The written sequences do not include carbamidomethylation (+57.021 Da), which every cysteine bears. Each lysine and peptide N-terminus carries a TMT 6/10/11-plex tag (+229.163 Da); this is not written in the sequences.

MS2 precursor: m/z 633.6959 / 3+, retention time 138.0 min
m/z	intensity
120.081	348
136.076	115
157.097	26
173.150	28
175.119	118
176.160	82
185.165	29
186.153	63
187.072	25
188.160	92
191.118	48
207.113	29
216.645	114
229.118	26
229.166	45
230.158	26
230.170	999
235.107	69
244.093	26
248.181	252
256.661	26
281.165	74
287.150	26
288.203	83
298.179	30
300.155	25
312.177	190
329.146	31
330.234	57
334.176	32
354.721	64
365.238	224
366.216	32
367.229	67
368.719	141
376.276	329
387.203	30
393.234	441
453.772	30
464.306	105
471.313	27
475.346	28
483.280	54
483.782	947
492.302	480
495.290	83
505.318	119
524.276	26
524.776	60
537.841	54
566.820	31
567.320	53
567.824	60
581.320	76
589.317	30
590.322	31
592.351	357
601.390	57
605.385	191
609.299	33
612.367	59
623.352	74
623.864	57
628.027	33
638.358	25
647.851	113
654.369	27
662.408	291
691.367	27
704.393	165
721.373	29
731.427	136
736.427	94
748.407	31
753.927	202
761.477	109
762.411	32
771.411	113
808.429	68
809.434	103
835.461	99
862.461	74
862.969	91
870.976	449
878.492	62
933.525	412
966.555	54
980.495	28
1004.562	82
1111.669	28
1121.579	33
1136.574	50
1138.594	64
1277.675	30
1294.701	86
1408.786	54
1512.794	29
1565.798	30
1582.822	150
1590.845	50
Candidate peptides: {"YVIGVGDAFRSEK": "99%"}
Modifications: only the fixed ones | Formula: C81[13C]8H141N19[15N]2O24 | Calculated monoisotopic mass: 1898.0667 Da | Explained intensity: 60% | Bonds covered: 10 of 12 | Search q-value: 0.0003 | Protein: Integrin alpha-M (ITGAM, P11215) | Precursor neutral mass: 1898.066 Da
Ions assigned: 120.081: immonium F, 136.076: immonium Y, 157.097: internal GV, 187.072: internal DA, 230.170: whole tag, 244.093: internal GDA, 329.146: internal GVGD, 365.238: a1, 366.216: y4-NH3++, 376.276: y1, 393.234: b1, 464.306: a2, 483.782: y6++, 492.302: b2, 505.318: y2, 592.351: y3, 605.385: b3, 628.027: precursor-NH3+++, 647.851: y10++, 654.369: b10++, 662.408: b4, 704.393: y11++, 731.427: y4-NH3, 753.927: y12++, 761.477: b5, 762.411: b12++, 878.492: y5-NH3, 933.525: b7, 966.555: y6, 1004.562: b8, 1121.579: y8-NH3, 1277.675: y10-NH3, 1294.701: y10

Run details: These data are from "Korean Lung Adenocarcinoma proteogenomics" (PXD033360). The sample is from Homo sapiens. Recorded for this sample: material: lung tissue; clinical group: never-smoker lung adenocarcinoma without EGFR or ALK alteration; extract: tryptic peptides, high-pH reversed-phase fraction, global proteome; fraction: 10. Peptides were generated by digestion with trypsin. Fragmentation: HCD; instrument: Q Exactive.